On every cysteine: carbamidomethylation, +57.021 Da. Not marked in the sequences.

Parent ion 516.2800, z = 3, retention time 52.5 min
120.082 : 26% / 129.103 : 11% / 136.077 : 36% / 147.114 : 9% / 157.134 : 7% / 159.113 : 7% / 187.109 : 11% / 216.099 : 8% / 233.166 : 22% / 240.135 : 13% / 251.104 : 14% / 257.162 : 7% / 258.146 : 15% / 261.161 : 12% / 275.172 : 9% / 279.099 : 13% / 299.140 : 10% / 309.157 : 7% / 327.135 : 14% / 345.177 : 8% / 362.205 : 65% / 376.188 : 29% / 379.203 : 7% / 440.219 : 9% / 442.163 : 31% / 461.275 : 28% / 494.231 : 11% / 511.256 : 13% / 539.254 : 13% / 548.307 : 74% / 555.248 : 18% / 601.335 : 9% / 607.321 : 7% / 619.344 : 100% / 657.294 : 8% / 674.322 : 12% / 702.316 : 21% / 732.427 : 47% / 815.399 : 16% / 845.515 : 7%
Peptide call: FLDYYLLASVSQK (secure)
Calculated mass: 1545.8079 Da
Error: +6.6 ppm
Matched intensity: 93%
Taxon: Homo sapiens
Order not fixed by the main ion series: F1-L2
Matched peaks: y6 at 619.344, y5 at 548.307, y3 at 362.205, y7 at 732.427, imm. Y at 136.077, internal DYY at 442.163, b3 at 376.188, y4 at 461.275, imm. F at 120.082, a2 at 233.166, b5 at 702.316, internal LDYY at 555.248, b6 at 815.399, y2-NH3 at 258.146, internal DY-CO at 251.104, internal YY at 327.135, internal DY at 279.099, b4 at 539.254, a4 at 511.256, a5 at 674.322, b2 at 261.161, internal SV at 187.109, y1-H2O at 129.103, internal YY-CO at 299.140, y6-H2O at 601.335, y1 at 147.114, y2 at 275.172, internal YYL at 440.219, y3-NH3 at 345.177, internal SQ at 216.099, y2-H2O at 257.162, internal SV-CO at 159.113, y8 at 845.515

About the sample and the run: This one is from Homo sapiens. Which fragmentation method? HCD.